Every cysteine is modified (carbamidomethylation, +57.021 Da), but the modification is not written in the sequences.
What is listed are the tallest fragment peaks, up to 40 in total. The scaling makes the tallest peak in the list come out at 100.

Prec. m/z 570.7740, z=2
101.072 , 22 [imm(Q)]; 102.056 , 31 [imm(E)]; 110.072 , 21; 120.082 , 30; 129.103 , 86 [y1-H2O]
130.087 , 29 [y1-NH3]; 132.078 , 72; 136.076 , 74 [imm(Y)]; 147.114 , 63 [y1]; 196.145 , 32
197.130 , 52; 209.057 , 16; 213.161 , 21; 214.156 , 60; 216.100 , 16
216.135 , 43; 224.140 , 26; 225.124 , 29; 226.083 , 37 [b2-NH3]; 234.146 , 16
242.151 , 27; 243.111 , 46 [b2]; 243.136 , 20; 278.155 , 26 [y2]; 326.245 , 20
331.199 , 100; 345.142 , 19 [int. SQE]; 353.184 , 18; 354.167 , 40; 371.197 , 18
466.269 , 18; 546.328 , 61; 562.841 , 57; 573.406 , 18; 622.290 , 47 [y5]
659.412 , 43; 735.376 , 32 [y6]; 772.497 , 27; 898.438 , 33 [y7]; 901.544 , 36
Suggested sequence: NQYLSQEMK, 0.99
Mods: none
Theoretical neutral mass: 1139.5281 Da
Mass error: +4.7 ppm
Share of listed intensity explained: 37%
Backbone bonds with an ion: 5 of 8
Organism: Candida albicans
Observed mass: 1139.533 Da

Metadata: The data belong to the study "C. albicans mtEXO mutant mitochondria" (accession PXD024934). Sample organism: Candida albicans. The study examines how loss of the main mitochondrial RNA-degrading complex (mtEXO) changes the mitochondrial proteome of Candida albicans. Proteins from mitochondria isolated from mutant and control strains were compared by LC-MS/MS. The sample: material: isolated mitochondria; extract: FASP trypsin digest. The digest was prepared with trypsin. Instrument: LTQ Orbitrap Elite; fragmentation: HCD.